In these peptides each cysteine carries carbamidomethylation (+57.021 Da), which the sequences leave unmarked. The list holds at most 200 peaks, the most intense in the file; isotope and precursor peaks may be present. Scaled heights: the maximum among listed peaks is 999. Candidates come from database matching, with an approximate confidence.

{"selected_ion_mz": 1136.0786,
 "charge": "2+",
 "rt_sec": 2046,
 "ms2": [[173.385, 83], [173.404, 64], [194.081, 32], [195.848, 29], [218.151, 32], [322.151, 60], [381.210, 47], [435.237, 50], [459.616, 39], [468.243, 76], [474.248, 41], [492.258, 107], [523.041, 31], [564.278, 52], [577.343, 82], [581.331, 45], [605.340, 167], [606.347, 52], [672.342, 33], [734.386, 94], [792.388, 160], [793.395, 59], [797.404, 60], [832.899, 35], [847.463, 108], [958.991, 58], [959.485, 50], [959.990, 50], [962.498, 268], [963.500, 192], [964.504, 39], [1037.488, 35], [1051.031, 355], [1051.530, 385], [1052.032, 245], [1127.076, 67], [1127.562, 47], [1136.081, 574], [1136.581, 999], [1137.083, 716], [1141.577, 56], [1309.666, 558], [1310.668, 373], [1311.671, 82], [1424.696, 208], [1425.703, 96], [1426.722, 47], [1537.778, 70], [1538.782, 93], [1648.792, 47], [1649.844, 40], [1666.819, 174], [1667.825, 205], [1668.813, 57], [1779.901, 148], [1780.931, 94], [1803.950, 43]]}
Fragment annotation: {"218.15": "y2", "322.15": "int(PSH)", "381.21": "y3", "435.24": "int(LPSH)", "468.24": "y4", "474.25": "b5-H2O", "492.26": "b5", "564.28": "int(PSHIE)", "577.34": "a6", "581.33": "y5", "605.34": "b6", "606.35": "b6 isotope", "672.34": "b14-H2O++", "734.39": "b7", "797.40": "y7", "847.46": "b8", "958.99": "y18++", "959.49": "y18++ isotope", "959.99": "y18++ 2nd isotope", "962.50": "b9", "963.50": "b9 isotope", "964.50": "b9 2nd isotope", "1051.03": "y20++", "1051.53": "y20++ isotope", "1052.03": "y20++ 2nd isotope", "1127.08": "prec-H2O++", "1127.56": "prec-NH3++", "1136.08": "prec++", "1136.58": "prec++ isotope", "1137.08": "prec++ 2nd isotope", "1141.58": "y11", "1309.67": "y13", "1310.67": "y13 isotope", "1311.67": "y13 2nd isotope", "1424.70": "y14", "1425.70": "y14 isotope", "1537.78": "y15", "1538.78": "y15 isotope", "1648.79": "y16-H2O", "1666.82": "y16", "1667.83": "y16 isotope", "1779.90": "y17"}
Possible sequences:
#1 GLPSHIELDPASSGLSEISYAK (confidence 0.99)
PTMs: none; Chemical formula: C100H159N25O35; Theoretical neutral mass: 2270.1430 Da; Error: -0.2 ppm; Taxon: Ferrimicrobium acidiphilum; Measured neutral mass: 2270.143 Da; Order taken from the database: G1-L2, P3-S4, P10-A11, S12-L15, S16-E17, A21-K22

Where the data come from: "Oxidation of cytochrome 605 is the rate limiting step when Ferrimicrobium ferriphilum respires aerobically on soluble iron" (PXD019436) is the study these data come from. Biological source: Ferrimicrobium acidiphilum DSM 19497. The digest was prepared with trypsin. The measurements used Orbitrap Fusion as the mass spectrometer and HCD for fragmentation.